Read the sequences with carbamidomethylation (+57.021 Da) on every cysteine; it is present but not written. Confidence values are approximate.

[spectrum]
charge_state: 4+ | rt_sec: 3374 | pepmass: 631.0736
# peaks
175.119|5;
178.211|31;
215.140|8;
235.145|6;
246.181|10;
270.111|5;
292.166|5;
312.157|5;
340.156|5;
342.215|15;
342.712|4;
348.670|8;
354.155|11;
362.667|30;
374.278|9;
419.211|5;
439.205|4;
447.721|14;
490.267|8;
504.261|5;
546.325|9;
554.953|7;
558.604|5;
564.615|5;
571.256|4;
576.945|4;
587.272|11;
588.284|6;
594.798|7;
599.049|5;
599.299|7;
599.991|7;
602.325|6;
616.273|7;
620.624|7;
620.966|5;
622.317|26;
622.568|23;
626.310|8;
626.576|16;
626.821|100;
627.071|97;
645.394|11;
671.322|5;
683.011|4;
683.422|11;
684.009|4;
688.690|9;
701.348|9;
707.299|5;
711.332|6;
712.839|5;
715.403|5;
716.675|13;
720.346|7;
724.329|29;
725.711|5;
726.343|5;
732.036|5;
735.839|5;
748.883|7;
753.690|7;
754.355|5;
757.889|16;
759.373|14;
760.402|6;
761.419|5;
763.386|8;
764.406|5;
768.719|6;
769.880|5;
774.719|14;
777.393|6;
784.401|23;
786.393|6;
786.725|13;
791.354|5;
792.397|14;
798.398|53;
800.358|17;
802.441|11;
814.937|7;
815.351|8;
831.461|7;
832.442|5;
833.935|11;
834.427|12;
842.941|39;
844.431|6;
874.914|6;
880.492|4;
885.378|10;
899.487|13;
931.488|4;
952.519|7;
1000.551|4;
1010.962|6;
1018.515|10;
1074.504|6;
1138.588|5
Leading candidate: not identified

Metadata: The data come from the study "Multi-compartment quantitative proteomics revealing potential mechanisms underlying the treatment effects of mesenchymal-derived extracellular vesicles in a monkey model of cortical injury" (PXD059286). The material is from Macaca mulatta. The sample: material: depleted plasma; health: cortical injury of primary motor cortex; time: 14 days after injury (before second infusion). The enzyme used for digestion was trypsin. Fragmentation by HCD; spectra measured on Orbitrap Fusion Lumos.